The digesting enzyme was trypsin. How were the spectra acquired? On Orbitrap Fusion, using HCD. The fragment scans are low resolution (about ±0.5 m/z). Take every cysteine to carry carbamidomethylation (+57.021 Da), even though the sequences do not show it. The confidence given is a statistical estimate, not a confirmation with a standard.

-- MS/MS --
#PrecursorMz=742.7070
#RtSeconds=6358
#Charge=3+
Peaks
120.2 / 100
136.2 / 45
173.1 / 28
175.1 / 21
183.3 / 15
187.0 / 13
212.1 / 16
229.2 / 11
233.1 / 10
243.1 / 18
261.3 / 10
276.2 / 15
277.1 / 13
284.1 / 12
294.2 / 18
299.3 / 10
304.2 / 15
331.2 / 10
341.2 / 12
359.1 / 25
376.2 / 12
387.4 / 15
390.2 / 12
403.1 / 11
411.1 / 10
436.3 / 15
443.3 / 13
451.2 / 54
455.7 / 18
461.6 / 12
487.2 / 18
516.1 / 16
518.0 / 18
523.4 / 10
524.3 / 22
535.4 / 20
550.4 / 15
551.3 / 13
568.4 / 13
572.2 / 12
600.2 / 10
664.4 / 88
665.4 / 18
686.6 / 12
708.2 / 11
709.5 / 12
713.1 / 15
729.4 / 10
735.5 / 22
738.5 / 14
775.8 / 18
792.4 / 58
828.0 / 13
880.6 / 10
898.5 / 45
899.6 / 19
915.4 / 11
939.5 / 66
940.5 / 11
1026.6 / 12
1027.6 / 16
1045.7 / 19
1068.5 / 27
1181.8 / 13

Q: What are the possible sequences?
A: ATGEPLTVEFLEFQNVFER, probability 99%

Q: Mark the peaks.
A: 120.2 = imm F, 173.1 = b2, 175.1 = y1, 304.2 = y2, 331.2 = a4, 341.2 = b4-H2O, 451.2 = y3, 523.4 = b10²⁺, 550.4 = y4, 664.4 = y5, 665.4 = y5 13C, 729.4 = y11²⁺, 792.4 = y6, 898.5 = b9, 899.6 = b9 13C, 939.5 = y7, 940.5 = y7 13C, 1026.6 = b18²⁺, 1027.6 = y17²⁺, 1068.5 = y8, 1181.8 = y9

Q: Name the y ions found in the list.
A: y1, y2, y3, y4, y5, y6, y7, y8, y9, y11 and y17.

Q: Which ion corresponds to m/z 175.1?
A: The annotation at m/z 175.1 is y1, which stands for the last residue (R), charge 1+.